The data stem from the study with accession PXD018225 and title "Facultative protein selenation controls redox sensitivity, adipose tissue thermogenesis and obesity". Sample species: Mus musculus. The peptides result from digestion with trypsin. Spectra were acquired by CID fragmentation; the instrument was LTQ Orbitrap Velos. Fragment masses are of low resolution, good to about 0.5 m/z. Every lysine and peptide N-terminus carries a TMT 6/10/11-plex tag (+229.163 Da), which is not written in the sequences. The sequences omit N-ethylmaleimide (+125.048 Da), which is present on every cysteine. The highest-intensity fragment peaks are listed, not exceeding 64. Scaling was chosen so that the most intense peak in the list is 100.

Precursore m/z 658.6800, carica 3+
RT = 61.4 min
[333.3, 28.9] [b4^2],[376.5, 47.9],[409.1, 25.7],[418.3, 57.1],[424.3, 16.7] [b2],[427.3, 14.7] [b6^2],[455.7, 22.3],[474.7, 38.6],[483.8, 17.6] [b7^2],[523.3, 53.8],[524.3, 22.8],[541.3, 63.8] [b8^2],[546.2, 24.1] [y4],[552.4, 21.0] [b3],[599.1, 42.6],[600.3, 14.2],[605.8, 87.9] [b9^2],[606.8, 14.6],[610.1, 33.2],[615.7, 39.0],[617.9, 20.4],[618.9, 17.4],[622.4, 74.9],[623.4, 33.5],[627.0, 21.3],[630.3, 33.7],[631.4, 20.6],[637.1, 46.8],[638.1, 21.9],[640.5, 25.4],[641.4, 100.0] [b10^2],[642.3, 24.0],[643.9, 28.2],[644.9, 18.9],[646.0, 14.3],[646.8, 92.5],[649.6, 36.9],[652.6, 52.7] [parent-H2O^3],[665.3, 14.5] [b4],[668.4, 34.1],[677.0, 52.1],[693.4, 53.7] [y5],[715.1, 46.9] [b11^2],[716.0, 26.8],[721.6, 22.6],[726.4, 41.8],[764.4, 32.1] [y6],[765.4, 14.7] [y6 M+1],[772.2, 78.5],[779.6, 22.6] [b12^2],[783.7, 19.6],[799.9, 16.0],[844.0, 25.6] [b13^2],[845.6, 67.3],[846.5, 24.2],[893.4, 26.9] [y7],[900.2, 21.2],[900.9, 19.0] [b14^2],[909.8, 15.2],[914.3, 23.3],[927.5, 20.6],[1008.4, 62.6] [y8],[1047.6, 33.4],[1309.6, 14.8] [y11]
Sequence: GHQLSTLDEAFEELR
Certainty: almost certain, 99%
Chemical formula: C83[13C]4H137N22[15N]O29
Explained intensity: 35%
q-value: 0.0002
Protein: Tripartite motif-containing protein 44 (Trim44, Q9QXA7)
Location: 211-225
Stretches of unproven order: G1-H2, S5-T6